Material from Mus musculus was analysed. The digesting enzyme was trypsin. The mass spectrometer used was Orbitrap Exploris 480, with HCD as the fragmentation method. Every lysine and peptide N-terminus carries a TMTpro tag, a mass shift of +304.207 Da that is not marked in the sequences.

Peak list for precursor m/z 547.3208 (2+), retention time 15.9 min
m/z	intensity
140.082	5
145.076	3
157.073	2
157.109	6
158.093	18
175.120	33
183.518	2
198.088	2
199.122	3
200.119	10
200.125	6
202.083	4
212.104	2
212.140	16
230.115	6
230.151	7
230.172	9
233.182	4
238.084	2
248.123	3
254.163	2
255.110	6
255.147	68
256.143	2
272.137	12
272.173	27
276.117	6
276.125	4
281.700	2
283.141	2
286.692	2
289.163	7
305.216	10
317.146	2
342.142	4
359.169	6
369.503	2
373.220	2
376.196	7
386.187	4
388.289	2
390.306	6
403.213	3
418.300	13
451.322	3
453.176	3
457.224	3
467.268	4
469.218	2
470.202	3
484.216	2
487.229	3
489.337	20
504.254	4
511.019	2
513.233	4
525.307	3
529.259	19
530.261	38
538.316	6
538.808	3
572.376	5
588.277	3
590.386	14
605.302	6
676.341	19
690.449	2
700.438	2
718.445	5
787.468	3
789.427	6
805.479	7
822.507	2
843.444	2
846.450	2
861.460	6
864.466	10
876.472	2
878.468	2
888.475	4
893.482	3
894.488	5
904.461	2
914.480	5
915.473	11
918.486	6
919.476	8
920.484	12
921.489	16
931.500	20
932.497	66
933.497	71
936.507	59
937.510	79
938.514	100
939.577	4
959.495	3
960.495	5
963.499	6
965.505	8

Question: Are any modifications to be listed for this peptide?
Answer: No modifications to list.

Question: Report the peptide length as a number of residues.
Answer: Length: 7 residues.

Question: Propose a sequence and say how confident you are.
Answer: {"LATQSNR": "very strong, 99%"}

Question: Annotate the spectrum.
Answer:
175.120 → y1 +R
289.163 → y2 +N
376.196 → y3 +S
504.254 → y4 +Q
605.302 → y5 +T
676.341 → y6 +A
418.300 → b1 +L
489.337 → b2 +A
590.386 → b3 +T
718.445 → b4 +Q
805.479 → b5 +S
157.109 → y1-H2O
158.093 → y1-NH3
272.137 → y2-NH3
359.169 → y3-NH3
487.229 → y4-NH3
588.277 → y5-NH3
572.376 → b3-H2O
700.438 → b4-H2O
787.468 → b5-H2O
390.306 → a1
690.449 → a4
538.316 → p-H2O^2
538.808 → p-NH3^2
305.216 → intact tag

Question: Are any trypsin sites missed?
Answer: No.